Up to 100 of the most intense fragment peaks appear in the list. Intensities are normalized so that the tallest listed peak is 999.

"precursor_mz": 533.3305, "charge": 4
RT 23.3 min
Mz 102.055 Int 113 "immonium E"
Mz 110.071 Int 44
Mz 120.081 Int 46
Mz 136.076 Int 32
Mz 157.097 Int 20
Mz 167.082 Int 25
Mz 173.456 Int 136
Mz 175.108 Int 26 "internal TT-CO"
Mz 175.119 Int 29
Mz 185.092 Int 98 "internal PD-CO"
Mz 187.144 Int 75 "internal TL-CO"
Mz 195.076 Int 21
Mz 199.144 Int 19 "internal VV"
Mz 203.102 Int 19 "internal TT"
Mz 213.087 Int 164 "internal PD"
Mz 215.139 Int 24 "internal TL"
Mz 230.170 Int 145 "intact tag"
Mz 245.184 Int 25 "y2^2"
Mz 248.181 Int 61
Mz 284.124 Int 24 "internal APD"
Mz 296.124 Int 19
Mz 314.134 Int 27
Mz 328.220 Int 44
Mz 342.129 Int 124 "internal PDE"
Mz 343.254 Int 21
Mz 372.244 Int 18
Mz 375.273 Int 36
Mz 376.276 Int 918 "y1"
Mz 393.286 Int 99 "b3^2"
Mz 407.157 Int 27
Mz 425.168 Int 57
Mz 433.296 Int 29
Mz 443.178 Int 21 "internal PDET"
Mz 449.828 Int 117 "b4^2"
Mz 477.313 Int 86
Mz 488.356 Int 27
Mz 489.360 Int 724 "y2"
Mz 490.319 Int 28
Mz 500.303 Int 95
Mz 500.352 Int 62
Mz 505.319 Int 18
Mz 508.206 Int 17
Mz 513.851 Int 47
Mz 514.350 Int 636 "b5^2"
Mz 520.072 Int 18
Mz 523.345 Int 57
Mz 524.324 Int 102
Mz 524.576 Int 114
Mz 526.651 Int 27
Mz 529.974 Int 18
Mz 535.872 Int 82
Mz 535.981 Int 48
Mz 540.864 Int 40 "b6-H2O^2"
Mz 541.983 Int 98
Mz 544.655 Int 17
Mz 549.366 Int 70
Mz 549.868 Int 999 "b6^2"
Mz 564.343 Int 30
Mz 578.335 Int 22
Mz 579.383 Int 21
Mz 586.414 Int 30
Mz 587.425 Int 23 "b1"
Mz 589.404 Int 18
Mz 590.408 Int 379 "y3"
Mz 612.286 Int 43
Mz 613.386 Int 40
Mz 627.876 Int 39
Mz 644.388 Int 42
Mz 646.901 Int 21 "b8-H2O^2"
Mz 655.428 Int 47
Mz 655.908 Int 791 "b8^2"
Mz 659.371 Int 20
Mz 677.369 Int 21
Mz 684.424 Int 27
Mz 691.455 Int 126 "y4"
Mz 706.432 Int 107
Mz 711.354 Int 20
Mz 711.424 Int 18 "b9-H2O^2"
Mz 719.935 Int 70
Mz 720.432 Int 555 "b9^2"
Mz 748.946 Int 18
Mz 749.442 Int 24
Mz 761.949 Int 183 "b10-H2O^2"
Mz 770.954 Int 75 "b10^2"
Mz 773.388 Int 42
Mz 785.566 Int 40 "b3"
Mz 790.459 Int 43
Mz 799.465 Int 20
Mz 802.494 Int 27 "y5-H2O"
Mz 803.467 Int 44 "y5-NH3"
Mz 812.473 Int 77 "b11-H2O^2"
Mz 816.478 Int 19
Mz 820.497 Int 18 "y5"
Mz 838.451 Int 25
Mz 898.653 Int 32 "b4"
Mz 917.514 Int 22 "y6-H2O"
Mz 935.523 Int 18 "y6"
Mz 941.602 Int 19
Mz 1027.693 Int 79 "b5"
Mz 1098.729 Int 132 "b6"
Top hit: (tmt)-K(tmt)VVLEAPDETTLK(tmt) [99%]
Molecular formula: C88[13C]12H171N18[15N]3O28
Theoretical neutral mass: 2129.2916 Da
Intensity explained: 74%
Cleavages seen: 11 of 12
Protein match: Putative peptidyl-tRNA hydrolase PTRHD1 (PTRHD1, Q6GMV3)

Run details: The sample derives from Homo sapiens. Experimental condition: material: sperm from semen; clinical group: normal. The peptides result from digestion with trypsin. Instrument: Orbitrap Fusion, HCD.